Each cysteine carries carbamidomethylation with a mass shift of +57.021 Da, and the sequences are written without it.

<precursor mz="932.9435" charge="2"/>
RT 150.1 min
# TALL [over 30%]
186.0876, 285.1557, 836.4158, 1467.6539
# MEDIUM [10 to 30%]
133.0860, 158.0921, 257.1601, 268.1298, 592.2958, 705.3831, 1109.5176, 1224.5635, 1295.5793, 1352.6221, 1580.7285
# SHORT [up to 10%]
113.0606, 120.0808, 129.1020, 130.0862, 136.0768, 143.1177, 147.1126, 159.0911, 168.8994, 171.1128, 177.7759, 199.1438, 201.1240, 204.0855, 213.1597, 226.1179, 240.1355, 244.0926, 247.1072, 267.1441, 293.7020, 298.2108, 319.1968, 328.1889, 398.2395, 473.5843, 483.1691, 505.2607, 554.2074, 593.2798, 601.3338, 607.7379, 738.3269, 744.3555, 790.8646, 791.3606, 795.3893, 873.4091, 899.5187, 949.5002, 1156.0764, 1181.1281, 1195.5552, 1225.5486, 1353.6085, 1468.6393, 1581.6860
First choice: NAVLDGADCIMLSGETAK (prob. 0.99)
Theoretical neutral mass: 1863.8706 Da; Cleavages seen: 14 of 17
Peak identities:
- 129.1020: y1-H2O
- 130.0862: y1-NH3
- 143.1177: internal-AV-CO
- 147.1126: y1
- 158.0921: a2
- 171.1128: internal-AV
- 186.0876: b2
- 201.1240: y2-NH3
- 213.1597: internal-VL
- 244.0926: internal-DGA
- 257.1601: a3
- 267.1441: b3-H2O
- 268.1298: b3-NH3
- 285.1557: b3
- 319.1968: y3
- 328.1889: internal-VLD
- 398.2395: b4
- 505.2607: y5
- 592.2958: y6
- 705.3831: y7
- 790.8646: y15^2
- 791.3606: y15^2 iso1
- 836.4158: y8
- 949.5002: y9
- 1109.5176: y10
- 1224.5635: y11
- 1295.5793: y12
- 1352.6221: y13
- 1467.6539: y14
- 1580.7285: y15

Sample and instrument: The material is from Homo sapiens. Recorded for this sample: material: colorectal tissue, microdissected cells (FFPE); clinical group: cancer. Fragmentation: HCD.